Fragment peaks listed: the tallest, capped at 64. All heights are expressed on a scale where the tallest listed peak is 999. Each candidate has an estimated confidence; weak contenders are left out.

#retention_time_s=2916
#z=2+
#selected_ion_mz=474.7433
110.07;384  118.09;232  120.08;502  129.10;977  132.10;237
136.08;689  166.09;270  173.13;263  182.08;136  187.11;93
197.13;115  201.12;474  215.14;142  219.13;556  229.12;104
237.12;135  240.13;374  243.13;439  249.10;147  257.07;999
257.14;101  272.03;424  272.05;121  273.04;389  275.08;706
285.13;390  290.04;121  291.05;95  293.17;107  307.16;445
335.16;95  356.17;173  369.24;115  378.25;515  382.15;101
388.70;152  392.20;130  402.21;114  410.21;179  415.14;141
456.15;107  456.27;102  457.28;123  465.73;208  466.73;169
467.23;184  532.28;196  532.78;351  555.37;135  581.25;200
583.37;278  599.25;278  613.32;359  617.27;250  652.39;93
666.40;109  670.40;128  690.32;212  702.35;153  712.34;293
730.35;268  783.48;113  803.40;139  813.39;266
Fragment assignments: immonium H = 110.07 | y1+ = 118.09 | immonium F = 120.08 | y2-H2O+ = 201.12 | y2+ = 219.13 | a2+ = 257.14 | b2+ = 285.13 | b3+ = 356.17 | y8-H2O++ = 392.20 | b6-H2O+ = 599.25 | b6+ = 617.27 | a7+ = 702.35 | b7-H2O+ = 712.34 | b7+ = 730.35 | b8-H2O+ = 813.39
Peptide candidates:
1. FHASSSLTV, very strong
PTMs: none
Formula: C42H65N11O14
Calculated mass: 947.4712 Da
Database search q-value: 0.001
Protein: IgG receptor FcRn large subunit p51 (FCGRT, P55899)
Protein positions: 257-265
Order not fixed by the main ion series: F1-H2

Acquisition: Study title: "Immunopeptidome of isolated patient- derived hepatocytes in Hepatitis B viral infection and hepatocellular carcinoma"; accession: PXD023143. Sample source (organism): Homo sapiens. A protease was not used on the sample before the peptides were measured. Instrument and fragmentation method: Orbitrap Fusion Lumos, HCD.